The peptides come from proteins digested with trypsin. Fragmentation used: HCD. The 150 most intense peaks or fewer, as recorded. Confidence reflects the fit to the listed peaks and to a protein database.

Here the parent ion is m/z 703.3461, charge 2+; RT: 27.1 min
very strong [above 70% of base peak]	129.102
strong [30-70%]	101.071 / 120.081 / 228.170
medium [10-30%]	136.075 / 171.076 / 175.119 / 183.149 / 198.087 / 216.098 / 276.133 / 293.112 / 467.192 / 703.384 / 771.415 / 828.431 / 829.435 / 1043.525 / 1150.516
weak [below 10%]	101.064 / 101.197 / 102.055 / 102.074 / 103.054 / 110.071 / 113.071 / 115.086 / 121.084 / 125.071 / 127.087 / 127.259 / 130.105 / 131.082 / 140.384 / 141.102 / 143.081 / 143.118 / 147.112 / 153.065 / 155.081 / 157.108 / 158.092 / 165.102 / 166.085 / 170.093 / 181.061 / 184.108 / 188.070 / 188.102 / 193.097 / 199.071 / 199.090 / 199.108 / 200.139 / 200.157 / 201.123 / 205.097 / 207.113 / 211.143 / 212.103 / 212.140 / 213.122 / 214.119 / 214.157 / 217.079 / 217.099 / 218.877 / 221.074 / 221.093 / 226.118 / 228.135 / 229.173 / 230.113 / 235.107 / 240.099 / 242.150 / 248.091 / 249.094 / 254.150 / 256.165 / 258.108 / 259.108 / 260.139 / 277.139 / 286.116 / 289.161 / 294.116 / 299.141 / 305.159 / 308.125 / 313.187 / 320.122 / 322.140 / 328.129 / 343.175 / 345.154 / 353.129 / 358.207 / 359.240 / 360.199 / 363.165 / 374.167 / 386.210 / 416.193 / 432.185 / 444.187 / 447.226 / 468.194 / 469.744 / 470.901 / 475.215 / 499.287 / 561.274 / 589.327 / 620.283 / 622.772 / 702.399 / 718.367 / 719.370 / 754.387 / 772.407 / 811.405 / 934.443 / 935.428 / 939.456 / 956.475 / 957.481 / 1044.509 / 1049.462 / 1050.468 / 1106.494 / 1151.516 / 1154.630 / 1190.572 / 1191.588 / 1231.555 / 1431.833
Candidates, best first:
#1 (+57.02)-ASFSQGPINSANR: 70%
Measured neutral mass: 1404.678 Da
Fragment matches:
101.071,a1
102.074,a1 isotope
120.081,immonium F
121.084,immonium F isotope
157.108,y1-H2O
158.092,y1-NH3
175.119,y1
188.102,a2
198.087,b2-H2O
199.090,b2-H2O isotope
216.098,b2
217.099,b2 isotope
289.161,y2
322.140,internal SFS
343.175,y3-NH3
345.154,b3-H2O
360.199,y3
363.165,b3
386.210,y7++
432.185,b4-H2O
447.226,y4
469.744,y9-H2O++
561.274,y5
754.387,y7-NH3
771.415,y7
811.405,y8-NH3
828.431,y8
829.435,y8 isotope
939.456,y9-NH3
956.475,y9
1043.525,y10
1190.572,y11
1231.555,b12